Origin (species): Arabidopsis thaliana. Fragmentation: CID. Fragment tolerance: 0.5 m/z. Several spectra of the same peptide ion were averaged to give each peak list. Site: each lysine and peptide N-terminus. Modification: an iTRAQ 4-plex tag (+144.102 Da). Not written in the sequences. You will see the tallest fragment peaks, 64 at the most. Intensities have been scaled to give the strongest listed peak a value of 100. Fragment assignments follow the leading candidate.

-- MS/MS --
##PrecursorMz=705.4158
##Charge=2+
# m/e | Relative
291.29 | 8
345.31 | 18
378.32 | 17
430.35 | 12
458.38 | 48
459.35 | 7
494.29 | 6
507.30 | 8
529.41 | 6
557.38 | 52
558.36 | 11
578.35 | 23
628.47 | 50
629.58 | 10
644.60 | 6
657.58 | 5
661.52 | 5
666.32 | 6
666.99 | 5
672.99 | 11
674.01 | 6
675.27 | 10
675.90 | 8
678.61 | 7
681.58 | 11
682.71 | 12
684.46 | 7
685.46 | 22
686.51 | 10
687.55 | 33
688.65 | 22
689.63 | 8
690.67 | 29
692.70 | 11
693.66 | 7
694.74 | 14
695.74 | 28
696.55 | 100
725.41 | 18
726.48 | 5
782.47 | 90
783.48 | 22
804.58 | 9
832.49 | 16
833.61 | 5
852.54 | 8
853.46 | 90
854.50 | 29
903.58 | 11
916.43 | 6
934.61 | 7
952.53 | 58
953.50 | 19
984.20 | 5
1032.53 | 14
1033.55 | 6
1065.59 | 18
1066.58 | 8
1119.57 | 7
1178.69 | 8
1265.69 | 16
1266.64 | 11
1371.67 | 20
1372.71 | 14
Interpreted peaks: y1 291.29, y2 378.32, y3 507.30, y4 578.35, y5 725.41, y6 782.47, y7 853.46, y8 952.53, y9 1065.59, y10 1178.69, b2 345.31, b3 458.38, b4 557.38, b5 628.47, b6 685.46, b7 832.49, b8 903.58, b9 1032.53, b10 1119.57, y8-H2O 934.61, a3 430.35, a4 529.41, precursor-H2O++ 696.55, b3 iso1 459.35, b4 iso1 558.36, b5 iso1 629.58, b6 iso1 686.51, y5 iso1 726.48, y6 iso1 783.48, b7 iso1 833.61, y7 iso1 854.50, y8 iso1 953.50, b9 iso1 1033.55, y9 iso1 1066.58
Call: SIIVAGFAESK (near certain, 99%)
PTMs: only the fixed ones | Calculated mass: 1408.8170 Da | Intensity explained: 71% | Cleavages seen: 10 of 10 | Organism: Arabidopsis thaliana